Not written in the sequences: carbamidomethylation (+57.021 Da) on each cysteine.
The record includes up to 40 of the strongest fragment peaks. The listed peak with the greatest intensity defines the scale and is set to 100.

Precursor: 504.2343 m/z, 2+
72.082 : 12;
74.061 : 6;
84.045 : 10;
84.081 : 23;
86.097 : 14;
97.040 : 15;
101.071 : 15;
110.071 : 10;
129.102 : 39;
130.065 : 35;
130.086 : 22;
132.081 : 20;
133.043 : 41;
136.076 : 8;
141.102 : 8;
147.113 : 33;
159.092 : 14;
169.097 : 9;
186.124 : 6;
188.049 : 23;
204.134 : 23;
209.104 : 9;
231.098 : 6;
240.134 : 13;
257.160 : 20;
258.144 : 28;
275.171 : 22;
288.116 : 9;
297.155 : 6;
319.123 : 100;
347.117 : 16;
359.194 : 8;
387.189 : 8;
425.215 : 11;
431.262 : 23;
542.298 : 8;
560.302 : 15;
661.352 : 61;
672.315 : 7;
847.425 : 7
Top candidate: CWTEGVQK
Reliability: 99%
Molecular formula: C43H66N12O14S
Calculated mass: 1006.4542 Da
Precursor mass error: -0.2 ppm
Protein match: Peptidyl-prolyl cis-trans isomerase (MXAN_7110, Q1CWK0)
Position in protein: 187-194
Taxon: Myxococcus xanthus
Peak labels: 319.123 -> a2; 661.352 -> y6; 133.043 -> a1; 129.102 -> y1-H2O; 147.113 -> y1; 258.144 -> y2-NH3; 84.081 -> Imm-K-NH3; 431.262 -> y4; 275.171 -> y2; 130.086 -> y1-NH3; 257.160 -> y2-H2O; 347.117 -> b2; 560.302 -> y5; 101.071 -> Imm-Q; 159.092 -> Imm-W; 72.082 -> Imm-V; 84.045 -> Imm-E-H2O; 288.116 -> int. TEG; 387.189 -> int. TEGV; 542.298 -> y5-H2O; 847.425 -> y7; 74.061 -> Imm-T; 231.098 -> int. TE

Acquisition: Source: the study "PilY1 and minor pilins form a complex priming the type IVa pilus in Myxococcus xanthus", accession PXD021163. This one is from Myxococcus xanthus DK 1622. Conditions of this sample: strain: DK1622 derivative. Cleavage enzyme: trypsin. Mass spectrometer: Q Exactive.